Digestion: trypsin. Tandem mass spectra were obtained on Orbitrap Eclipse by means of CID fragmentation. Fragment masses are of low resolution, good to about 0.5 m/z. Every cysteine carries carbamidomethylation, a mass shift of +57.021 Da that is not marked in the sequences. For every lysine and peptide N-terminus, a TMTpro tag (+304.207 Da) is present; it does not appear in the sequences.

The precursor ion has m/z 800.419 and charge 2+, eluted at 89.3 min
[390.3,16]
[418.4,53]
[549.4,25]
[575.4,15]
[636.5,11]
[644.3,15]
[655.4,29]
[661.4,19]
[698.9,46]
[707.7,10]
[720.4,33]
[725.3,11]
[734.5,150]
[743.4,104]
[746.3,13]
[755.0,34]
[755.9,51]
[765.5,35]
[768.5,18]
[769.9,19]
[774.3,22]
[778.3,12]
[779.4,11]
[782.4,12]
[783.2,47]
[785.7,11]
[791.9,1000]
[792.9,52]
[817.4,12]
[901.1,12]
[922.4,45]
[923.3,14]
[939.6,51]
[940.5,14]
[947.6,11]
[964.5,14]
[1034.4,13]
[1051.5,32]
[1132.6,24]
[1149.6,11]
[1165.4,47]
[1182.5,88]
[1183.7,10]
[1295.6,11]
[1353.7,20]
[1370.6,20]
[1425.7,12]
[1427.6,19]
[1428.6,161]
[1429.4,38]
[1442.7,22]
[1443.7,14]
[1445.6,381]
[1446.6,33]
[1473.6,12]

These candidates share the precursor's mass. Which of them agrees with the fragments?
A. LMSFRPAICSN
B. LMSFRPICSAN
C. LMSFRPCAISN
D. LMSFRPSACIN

Option: B; peptide: LMSFRPICSAN. Matched b and y fragment ions: 11 for A, 15 for B, 11 for C and 11 for D.

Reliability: 0.99
Fragment matches: 734.5 b10^2+; 1182.5 y10; 418.4 b1; 939.6 b5; 698.9 b9^2+; 922.4 b5-NH3; 765.5 b4-H2O; 1051.5 y9; 655.4 b8^2+; 549.4 b2; 1132.6 b7-NH3; 923.3 b5-NH3 iso1; 940.5 b5 iso1